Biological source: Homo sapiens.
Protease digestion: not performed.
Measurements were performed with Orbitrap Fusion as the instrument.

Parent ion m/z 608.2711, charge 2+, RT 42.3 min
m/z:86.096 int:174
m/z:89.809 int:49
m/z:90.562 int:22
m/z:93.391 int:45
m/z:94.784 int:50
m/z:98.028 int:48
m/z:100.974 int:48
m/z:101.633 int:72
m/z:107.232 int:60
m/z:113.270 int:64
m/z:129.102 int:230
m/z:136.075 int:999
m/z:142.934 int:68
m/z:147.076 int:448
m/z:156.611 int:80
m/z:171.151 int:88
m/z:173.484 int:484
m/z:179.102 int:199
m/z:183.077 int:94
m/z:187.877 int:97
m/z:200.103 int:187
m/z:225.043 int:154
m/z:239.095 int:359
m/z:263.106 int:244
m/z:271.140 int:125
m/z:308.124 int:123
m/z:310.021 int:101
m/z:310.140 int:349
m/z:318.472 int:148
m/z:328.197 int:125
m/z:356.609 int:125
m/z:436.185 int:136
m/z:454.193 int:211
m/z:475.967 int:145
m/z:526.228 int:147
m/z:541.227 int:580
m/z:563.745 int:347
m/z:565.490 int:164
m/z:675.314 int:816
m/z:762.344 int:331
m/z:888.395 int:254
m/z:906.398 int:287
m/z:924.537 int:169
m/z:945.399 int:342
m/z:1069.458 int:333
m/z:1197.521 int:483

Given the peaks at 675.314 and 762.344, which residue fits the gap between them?
Gap: 87.030 | Match: serine (S) | Residue mass: 87.032

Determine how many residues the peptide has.
The peptide has 13 residues.

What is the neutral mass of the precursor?
Mass (neutral) 1214.528 Da, computed as (m/z − 1.00728) × 2.

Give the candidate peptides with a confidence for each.
* AQASM(+15.99)GLSGSYGA, probability 99%

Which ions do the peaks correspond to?
y2	147.076
y3	310.140
y5	454.193
y6	541.227
y10	945.399
b2	200.103
b3	271.140
b7	675.314
b8	762.344
b10	906.398
b11	1069.458
y5-H2O	436.185
b2-NH3	183.077
b10-H2O	888.395
int GSY	308.124
imm L/I	86.096
imm Y	136.075